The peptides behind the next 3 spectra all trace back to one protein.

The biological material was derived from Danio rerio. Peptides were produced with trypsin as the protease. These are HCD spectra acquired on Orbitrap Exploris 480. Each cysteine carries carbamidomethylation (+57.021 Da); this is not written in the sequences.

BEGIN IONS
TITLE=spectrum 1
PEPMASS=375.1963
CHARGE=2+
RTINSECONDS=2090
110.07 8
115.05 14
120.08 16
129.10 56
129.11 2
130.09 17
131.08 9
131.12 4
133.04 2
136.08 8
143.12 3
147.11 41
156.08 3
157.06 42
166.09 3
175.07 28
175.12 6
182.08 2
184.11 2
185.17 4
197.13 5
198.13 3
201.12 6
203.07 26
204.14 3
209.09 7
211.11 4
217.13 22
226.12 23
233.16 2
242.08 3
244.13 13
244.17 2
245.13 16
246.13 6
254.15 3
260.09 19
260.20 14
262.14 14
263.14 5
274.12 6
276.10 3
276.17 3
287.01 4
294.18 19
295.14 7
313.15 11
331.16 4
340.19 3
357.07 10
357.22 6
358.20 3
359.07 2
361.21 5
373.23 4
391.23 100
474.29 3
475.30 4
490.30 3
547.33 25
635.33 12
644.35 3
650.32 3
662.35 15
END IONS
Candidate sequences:
  SDGVPFK	99%
Peak assignments: 120.08 (imm. F), 129.10 (y1-H2O), 130.09 (y1-NH3), 147.11 (y1), 175.07 (a2), 197.13 (int(VP)), 203.07 (b2), 217.13 (int(PF-CO)), 242.08 (b3-H2O), 245.13 (int(PF)), 254.15 (int(GVP)), 260.09 (b3), 276.17 (y2-H2O), 294.18 (y2), 391.23 (y3), 547.33 (y5), 644.35 (y6-H2O), 662.35 (y6)

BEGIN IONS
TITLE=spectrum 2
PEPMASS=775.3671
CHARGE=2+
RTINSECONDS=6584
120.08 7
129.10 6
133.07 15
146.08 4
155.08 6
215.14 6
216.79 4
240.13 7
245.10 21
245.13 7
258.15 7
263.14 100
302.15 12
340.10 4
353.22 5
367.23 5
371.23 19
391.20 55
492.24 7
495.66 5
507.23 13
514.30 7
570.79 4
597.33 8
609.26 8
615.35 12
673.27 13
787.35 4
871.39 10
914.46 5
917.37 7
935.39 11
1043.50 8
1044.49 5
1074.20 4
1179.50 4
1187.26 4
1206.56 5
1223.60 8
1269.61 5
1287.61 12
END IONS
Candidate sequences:
  EKLPFPSDEPM[+15.9949]PF	99%
Peak assignments: 120.08 (imm. F), 240.13 (b2-H2O), 245.10 (int(PM[+15.9949])), 258.15 (b2), 263.14 (y2), 353.22 (b3-H2O), 371.23 (b3), 507.23 (y4), 570.79 (b10++), 597.33 (b5-H2O), 615.35 (b5), 871.39 (y8-CH4SO), 914.46 (b8), 917.37 (y8-H2O), 935.39 (y8), 1043.50 (b9), 1179.50 (y10), 1223.60 (b11-CH4SO), 1287.61 (b11)

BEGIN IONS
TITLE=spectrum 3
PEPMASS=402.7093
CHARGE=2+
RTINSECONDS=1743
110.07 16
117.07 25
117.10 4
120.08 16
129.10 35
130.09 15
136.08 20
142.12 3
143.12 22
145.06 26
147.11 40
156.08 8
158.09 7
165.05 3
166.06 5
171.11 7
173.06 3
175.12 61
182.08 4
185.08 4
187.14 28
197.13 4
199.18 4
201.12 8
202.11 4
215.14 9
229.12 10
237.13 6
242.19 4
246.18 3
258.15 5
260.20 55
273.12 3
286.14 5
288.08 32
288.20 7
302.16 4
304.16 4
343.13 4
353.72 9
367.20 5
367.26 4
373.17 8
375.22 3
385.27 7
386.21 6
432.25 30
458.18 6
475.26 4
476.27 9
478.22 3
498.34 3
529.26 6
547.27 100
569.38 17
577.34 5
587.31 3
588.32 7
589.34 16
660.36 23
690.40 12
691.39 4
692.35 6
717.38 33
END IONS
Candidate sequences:
  SGIDGDIK	99%
Peak assignments: 117.07 (a2), 129.10 (y1-H2O), 130.09 (y1-NH3), 143.12 (int(GI-CO)), 145.06 (b2), 147.11 (y1), 171.11 (int(GI)), 173.06 (int(DG)), 201.12 (int(ID-CO)), 229.12 (int(ID)), 242.19 (y2-H2O), 258.15 (b3), 260.20 (y2), 286.14 (int(GID)), 288.08 (int(DGD)), 373.17 (b4), 375.22 (y3), 432.25 (y4), 529.26 (y5-H2O), 547.27 (y5), 660.36 (y6), 717.38 (y7)

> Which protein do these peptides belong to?
Glutathione peroxidase (gpx1b, A0A8M1N295).

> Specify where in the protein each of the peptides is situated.
EKLPFPSDEPMPF (121-133), SDGVPFK (161-167), SGIDGDIK (176-183).

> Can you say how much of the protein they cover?
The sequence coverage is 28 of 190 residues, equal to 15%.